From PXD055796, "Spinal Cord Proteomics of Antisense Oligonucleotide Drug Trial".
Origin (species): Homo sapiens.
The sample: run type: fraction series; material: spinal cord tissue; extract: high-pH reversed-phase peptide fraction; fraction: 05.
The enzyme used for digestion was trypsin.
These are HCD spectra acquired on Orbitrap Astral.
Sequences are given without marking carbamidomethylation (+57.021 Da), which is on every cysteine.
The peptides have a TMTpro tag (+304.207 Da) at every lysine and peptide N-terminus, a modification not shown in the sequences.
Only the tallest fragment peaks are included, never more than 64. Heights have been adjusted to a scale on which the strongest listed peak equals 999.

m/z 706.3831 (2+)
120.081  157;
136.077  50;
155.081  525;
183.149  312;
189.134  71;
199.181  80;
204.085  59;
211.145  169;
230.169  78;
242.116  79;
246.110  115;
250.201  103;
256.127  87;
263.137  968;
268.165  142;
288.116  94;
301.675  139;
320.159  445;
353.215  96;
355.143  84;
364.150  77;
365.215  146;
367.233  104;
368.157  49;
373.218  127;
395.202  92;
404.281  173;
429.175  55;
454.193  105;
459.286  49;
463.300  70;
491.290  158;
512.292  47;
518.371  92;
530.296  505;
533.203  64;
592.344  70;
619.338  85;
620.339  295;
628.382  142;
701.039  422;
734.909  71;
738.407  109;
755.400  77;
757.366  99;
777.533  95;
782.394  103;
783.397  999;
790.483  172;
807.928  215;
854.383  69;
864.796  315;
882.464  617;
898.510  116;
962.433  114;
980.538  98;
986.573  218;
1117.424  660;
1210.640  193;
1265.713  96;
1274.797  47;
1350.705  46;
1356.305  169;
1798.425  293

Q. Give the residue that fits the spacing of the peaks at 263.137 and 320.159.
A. The separation is 57.022, consistent with glycine (G) at residue mass 57.021.

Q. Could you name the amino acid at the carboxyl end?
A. F, phenylalanine.

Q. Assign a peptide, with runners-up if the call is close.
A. WEYVPLGPF (0.99)

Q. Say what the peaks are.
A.
783.397 b3
263.137 y2
882.464 b4
530.296 y5
320.159 y3
620.339 b2
491.290 b1
120.081 immonium F
365.215 internal PLGP
268.165 internal PLG
367.233 internal VPLG
755.400 a3
592.344 a2
463.300 a1
136.077 immonium Y

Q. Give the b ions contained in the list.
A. b1, b2, b3 and b4.

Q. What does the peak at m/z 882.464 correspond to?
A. It is b4 at m/z 882.464: the first 4 residues (WEYV), charge 1+.

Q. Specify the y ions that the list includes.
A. y2, y3 and y5.